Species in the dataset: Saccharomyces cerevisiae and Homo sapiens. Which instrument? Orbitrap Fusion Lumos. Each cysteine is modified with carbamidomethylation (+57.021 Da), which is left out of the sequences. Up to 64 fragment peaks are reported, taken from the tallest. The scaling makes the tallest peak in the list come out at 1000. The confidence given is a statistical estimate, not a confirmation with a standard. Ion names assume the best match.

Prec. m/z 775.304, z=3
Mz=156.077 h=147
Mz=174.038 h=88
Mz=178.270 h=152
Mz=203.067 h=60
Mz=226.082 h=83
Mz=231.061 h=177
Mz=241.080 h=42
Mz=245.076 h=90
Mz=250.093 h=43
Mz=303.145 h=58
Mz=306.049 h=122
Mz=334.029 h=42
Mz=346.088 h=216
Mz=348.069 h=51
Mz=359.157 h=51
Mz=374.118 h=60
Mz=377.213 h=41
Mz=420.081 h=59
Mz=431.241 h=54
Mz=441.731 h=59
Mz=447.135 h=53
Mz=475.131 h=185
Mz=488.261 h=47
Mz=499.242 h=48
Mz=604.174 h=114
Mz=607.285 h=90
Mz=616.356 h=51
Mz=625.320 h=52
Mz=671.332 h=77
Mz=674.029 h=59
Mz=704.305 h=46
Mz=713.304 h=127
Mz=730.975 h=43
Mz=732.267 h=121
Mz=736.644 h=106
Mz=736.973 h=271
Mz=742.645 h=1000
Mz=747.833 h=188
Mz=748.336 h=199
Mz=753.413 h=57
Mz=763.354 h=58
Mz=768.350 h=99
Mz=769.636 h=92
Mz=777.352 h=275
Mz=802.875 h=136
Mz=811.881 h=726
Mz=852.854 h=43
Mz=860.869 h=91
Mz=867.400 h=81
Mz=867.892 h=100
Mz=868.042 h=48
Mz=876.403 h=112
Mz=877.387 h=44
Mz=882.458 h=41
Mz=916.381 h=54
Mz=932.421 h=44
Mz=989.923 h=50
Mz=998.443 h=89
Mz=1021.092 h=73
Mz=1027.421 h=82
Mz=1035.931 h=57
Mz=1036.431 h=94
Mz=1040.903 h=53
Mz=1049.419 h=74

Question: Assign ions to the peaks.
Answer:
431.241 → y3+ +FHK
616.356 → y5+ +GK
753.413 → y6+ +H
377.213 → y6++
882.458 → y7+ +E
441.731 → y7++
671.332 → y11++
860.869 → y14++ +PS[+79.9663]D
736.973 → y18+++
231.061 → b2+ +DD
346.088 → b3+ +D
475.131 → b4+ +E
604.174 → b5+ +E
763.354 → y13-H3PO4++
811.881 → y14-H3PO4++
876.403 → y15-H3PO4++
916.381 → y15-H2O++
998.443 → y17-H3PO4++
203.067 → a2+
447.135 → a4+
742.645 → parent-H3PO4+++
769.636 → parent-NH3+++
245.076 → internal DE
374.118 → internal DEE

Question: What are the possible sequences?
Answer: DDDEEPS[+79.9663]DSEDKEHGKFHK
Probability correct: 0.90
Could also be: DDDEEPSDS[+79.9663]EDKEHGKFHK (confidence 0.10)
The peaks do not settle the modification site.